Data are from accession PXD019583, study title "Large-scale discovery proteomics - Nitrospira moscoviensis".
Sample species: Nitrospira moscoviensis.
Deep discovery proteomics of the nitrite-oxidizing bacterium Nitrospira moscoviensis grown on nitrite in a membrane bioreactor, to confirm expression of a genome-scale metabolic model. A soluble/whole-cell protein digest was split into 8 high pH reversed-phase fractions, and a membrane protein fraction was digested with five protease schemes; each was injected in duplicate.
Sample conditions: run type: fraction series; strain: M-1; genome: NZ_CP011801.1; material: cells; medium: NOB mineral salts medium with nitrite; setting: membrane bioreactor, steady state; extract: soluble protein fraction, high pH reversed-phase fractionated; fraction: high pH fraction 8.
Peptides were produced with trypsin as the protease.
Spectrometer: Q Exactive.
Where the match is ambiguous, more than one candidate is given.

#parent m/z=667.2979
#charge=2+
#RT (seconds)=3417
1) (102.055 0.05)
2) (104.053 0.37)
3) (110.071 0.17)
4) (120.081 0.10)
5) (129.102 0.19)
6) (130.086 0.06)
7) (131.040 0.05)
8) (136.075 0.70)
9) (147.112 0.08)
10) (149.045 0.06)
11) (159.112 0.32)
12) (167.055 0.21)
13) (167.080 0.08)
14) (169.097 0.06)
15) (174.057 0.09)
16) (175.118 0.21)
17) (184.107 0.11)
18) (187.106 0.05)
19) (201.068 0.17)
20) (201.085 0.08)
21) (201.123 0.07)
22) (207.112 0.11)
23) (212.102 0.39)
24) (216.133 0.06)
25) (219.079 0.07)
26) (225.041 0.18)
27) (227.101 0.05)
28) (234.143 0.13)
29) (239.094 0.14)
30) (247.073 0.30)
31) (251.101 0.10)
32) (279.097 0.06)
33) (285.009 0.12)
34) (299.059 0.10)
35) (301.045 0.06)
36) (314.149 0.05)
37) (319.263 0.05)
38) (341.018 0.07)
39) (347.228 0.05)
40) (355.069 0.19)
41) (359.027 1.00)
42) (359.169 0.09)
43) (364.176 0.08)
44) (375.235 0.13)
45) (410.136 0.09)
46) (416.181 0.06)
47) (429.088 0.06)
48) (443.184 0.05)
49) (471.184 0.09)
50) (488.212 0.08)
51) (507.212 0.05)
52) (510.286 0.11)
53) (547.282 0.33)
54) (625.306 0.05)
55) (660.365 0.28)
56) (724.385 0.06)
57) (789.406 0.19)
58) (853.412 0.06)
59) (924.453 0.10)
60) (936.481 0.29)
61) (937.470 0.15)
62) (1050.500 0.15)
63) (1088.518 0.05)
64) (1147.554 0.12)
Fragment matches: y1 +K = 147.112 | y2 +S = 234.143 | y3 +I = 347.228 | y4 +Y = 510.286 | y6 +VD = 724.385 | y8 +AE = 924.453 | b2 +MD = 247.073 | b3 +Y = 410.136 | y1-H2O = 129.102 | y1-NH3 = 130.086 | y2-H2O = 216.133 | a2 = 219.079 | imm(E) = 102.055 | imm(M) = 104.053 | imm(Y) = 136.075
Leading candidate: MDYAEVDYISK
Assignment confidence: 0.99
Calculated monoisotopic mass: 1332.5908 Da | Error: -7.1 ppm | Explained intensity: 26% | Backbone bonds with an ion: 7 of 10 | Protein: Alternative thymidylate synthase-like protein (NITMOv2_4862, A0A0K2GJU8)
Apparently also in the isolation window: SVPNFEIGDTVR (2+, m/z 667.34): y1 = 175.118 | b2 = 187.106 | y3 = 375.235 | y5 = 547.282 | y6 = 660.365 | y7 = 789.406